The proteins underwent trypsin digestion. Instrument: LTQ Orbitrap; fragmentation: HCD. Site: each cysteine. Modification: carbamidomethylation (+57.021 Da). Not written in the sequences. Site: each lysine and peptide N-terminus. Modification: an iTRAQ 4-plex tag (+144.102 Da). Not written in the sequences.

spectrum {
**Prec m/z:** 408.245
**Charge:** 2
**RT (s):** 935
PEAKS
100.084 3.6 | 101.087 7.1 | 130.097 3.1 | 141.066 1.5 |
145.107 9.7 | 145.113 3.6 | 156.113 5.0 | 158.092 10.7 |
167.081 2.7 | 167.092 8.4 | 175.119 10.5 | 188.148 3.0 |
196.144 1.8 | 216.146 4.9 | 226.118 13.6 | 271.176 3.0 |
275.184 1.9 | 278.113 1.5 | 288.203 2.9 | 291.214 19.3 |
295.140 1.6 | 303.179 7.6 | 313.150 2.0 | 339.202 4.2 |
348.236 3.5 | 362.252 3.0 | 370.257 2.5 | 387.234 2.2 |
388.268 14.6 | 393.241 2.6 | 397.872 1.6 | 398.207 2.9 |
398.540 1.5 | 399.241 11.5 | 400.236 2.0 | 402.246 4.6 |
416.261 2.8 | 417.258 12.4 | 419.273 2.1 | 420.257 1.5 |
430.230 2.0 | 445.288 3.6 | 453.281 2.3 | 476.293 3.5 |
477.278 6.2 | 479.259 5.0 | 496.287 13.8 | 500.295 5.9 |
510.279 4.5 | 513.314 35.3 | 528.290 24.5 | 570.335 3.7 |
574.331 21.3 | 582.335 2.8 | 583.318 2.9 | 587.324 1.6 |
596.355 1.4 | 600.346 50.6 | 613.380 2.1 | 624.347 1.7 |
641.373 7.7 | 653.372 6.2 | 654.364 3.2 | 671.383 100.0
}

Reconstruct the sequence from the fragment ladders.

Converting the precursor at m/z 408.245 (2+) to neutral mass gives 814.475 Da.

Stepping through the y ions from the C-terminus, beginning from water plus a proton (19.018):
y1 175.119: +156.101 = R
y(n) 416.261: +241.142 = tentatively L/I + Q, order unknown
y(n) 600.346: +184.085 = tentatively P + S, order unknown
MH+ - last y ion: 215.14 = A with the terminal +144.10

Start at 1.007 (a proton) and follow the b series from the N-terminus:
b1 216.146: +215.139 = A with the terminal +144.10
b2 303.179: +87.033 = S
b4 513.314: +210.135 = tentatively L/I + P, order unknown
b5 570.335: +57.021 = G
b6 641.373: +71.038 = A
Spacing between the final b ion and MH+ minus water: 156.10 = R

From b 303.179, y 416.261 and the neutral mass: 97.05 = P
From b 513.314, y 416.261 and the neutral mass: 113.08 = L/I

Sequence matched: ASPLGAR (theoretical mass 814.478 Da). The ladders do not distinguish L from I.

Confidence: 99%
What each peak is: tag ion at 145.107, y1-NH3+ at 158.092, y1+ at 175.119, b1+ at 216.146, a2+ at 275.184, b2+ at 303.179, int PLGA at 339.202, prec-H2O++ at 399.241, y4+ at 416.261, y5-NH3+ at 496.287, b4+ at 513.314, b5+ at 570.335, y6-H2O+ at 582.335, y6-NH3+ at 583.318, y6+ at 600.346, a6+ at 613.380, b6+ at 641.373